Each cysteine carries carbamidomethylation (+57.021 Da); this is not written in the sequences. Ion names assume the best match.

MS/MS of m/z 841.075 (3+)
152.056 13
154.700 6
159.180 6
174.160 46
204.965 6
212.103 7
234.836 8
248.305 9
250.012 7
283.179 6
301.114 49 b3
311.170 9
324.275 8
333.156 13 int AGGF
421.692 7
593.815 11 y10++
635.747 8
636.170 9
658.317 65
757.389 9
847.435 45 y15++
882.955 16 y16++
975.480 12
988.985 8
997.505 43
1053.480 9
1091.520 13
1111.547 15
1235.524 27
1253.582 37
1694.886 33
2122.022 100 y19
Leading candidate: DGQVENNAGGFVFPVSDETQVRR
How sure: 0.60
Could also be: something else (0.40)

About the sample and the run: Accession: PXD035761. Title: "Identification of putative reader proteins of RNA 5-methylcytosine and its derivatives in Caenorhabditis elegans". The sample comes from Caenorhabditis elegans. Conditions of this sample: material: whole worm lysate, RNA bait pulldown; time: gravid adult; medium: NGM plates with E. coli HB101. Enzymatic digestion was performed using trypsin. What were the spectra measured on? Q Exactive. Fragments with a clear isotope pattern were recalculated as singly charged ions.